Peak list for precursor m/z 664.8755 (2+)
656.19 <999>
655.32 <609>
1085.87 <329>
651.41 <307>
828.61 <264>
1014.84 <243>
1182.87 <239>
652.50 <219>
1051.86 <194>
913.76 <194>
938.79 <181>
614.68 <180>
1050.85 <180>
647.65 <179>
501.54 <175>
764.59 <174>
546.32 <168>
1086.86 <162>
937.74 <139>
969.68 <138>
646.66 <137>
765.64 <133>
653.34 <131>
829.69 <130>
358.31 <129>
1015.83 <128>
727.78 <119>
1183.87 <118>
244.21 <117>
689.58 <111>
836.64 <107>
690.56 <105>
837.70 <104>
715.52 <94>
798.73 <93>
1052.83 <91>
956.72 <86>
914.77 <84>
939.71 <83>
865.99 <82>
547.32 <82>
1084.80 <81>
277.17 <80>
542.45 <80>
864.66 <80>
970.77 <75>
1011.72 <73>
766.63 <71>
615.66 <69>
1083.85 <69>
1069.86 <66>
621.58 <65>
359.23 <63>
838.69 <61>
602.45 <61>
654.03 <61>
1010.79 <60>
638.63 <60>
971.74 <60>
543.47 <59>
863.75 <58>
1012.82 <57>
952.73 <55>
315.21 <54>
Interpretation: DQATDALIQLIK (confidence 0.99)
Elemental formula: C58H101N15O20 | Monoisotopic mass: 1327.7347 Da | Mass error: +1.3 ppm | Bond coverage: 10 of 11
Assigned peaks:
p-H2O^2 656.19
y10 1085.87
b8 828.61
y9 1014.84
b11 1182.87
y8 913.76
y5 614.68
y4 501.54
y10 13C 1086.86
b8 13C 829.69
y9 13C 1015.83
y6 727.78
b11 13C 1183.87
b2 244.21
b7 715.52
y7 798.73
b9 956.72
y8 13C 914.77
y5 13C 615.66
b10 1069.86
b6 602.45
b3 315.21

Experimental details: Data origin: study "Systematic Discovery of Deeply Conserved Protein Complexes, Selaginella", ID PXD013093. The sample was sourced from Selaginella moellendorffii. Experimental condition: run type: fraction series; material: green tissue; extract: native protein extract, size exclusion chromatography; fraction: SEC fraction 06. The protein sample was treated with trypsin for digestion. The instrument in this experiment was Orbitrap Fusion Lumos. Fragment m/z values are accurate only to about 0.5.